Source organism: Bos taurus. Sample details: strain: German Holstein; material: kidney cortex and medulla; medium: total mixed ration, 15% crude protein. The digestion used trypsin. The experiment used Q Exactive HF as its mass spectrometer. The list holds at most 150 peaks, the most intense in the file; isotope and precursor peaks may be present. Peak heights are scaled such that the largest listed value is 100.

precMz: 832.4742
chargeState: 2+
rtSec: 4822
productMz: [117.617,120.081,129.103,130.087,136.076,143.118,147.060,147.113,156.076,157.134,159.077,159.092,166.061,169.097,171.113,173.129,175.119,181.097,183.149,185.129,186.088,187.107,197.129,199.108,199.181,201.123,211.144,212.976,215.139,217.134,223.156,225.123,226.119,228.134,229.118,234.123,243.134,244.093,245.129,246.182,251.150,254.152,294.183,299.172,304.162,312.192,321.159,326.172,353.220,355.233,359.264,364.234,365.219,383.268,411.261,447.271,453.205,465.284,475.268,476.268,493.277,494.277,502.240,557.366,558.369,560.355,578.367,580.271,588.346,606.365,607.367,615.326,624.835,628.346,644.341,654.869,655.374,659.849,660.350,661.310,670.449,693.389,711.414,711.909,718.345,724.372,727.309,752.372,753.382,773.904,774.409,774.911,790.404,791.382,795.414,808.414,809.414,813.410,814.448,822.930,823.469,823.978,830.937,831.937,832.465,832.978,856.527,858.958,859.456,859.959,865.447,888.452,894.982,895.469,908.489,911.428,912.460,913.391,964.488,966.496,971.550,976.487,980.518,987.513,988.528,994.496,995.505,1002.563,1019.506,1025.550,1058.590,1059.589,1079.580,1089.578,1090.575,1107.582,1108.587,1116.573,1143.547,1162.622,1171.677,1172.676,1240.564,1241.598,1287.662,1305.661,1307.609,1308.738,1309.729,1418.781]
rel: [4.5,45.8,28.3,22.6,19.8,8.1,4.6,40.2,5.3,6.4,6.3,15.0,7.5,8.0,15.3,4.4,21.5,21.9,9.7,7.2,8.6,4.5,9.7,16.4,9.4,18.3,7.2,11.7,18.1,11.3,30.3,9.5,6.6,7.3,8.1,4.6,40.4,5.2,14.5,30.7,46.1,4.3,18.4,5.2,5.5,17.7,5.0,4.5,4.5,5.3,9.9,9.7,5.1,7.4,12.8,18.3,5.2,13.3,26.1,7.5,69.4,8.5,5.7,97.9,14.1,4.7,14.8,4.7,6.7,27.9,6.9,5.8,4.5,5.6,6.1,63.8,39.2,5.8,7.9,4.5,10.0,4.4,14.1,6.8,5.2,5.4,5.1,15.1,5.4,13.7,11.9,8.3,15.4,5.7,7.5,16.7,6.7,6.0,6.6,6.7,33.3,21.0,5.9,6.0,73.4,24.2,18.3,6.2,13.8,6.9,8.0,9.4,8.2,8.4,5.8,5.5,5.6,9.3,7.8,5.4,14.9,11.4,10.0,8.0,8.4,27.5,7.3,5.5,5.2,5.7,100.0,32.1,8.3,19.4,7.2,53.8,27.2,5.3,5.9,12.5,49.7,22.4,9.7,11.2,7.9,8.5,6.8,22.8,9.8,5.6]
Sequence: ELIHISDWLPTLVK, near certain
Mods: none; Molecular formula: C79H126N18O21; Theoretical neutral mass: 1662.9345 Da; Explained intensity: 63%; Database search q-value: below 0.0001; Protein match: ARSB protein (ARSB, A6QLZ3); Location: 346-359; Stretches of unproven order: E1-L2, P10-T11
Ion assignments:
| m/z | ion |
|---|---|
| 129.10 | y1-H2O |
| 130.09 | y1-NH3 |
| 147.11 | y1 |
| 159.09 | imm. W |
| 171.11 | PT-CO internal |
| 173.13 | IS-CO internal |
| 181.10 | PT-H2O internal |
| 183.15 | LP-CO internal |
| 199.11 | PT internal |
| 201.12 | IS internal |
| 211.14 | LP internal |
| 215.14 | a2 |
| 223.16 | IH-CO internal |
| 225.12 | b2-H2O |
| 243.13 | b2 |
| 246.18 | y2 |
| 251.15 | IH internal |
| 294.18 | LPT-H2O internal |
| 312.19 | LPT internal |
| 359.26 | y3 |
| 364.23 | LIH internal |
| 411.26 | PTLV internal |
| 465.28 | a4 |
| 475.27 | b4-H2O |
| 476.27 | b4-H2O M+1 |
| 493.28 | b4 |
| 494.28 | b4 M+1 |
| 557.37 | y5 |
| 558.37 | y5 M+1 |
| 578.37 | a5 |
| 588.35 | b5-H2O |
| 606.37 | b5 |
| 607.37 | b5 M+1 |
| 644.34 | b11-H2O++ |
| 654.87 | y11++ |
| 655.37 | y11++ M+1 |
| 670.45 | y6 |
| 693.39 | b6 |
| 711.41 | y12++ |
| 711.91 | y12++ M+1 |
| 790.40 | b7-H2O |
| 808.41 | b7 |
| 809.41 | b7 M+1 |
| 823.47 | p-H2O++ |
| 856.53 | y7 |
| 971.55 | y8 |
| 976.49 | b8-H2O |
| 994.50 | b8 |
| 995.51 | b8 M+1 |
| 1058.59 | y9 |
| 1059.59 | y9 M+1 |
| 1089.58 | b9-H2O |
| 1090.58 | b9-H2O M+1 |
| 1107.58 | b9 |
| 1108.59 | b9 M+1 |
| 1171.68 | y10 |
| 1172.68 | y10 M+1 |
| 1287.66 | b11-H2O |
| 1305.66 | b11 |
| 1308.74 | y11 |
| 1418.78 | b12 |